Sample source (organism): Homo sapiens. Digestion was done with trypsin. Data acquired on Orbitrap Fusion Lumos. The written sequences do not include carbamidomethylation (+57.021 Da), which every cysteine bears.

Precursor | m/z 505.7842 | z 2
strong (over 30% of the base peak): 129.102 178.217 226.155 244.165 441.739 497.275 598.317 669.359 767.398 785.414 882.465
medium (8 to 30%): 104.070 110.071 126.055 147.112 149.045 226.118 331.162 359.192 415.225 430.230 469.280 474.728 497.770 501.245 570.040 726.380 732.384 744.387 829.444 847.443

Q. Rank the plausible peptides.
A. KPSQTPQPK
Estimated probability: 0.99

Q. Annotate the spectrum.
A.
- y1 +K, 147.112
- y2 +P, 244.165
- y4 +PQ, 469.280
- y7 +SQT, 785.414
- y8 +P, 882.465
- y8++, 441.739
- b2 +KP, 226.155
- b7, 767.398
- y1-H2O, 129.102
- precursor-NH3++, 497.275
- internal PQ, 226.118

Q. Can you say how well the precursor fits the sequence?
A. The mass error is -1.8 ppm, as the calculated m/z is 505.7851.

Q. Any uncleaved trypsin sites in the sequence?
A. No, none.

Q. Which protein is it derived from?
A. Receptor expression-enhancing protein 6 (REEP6, Q96HR9), residues 201 to 209.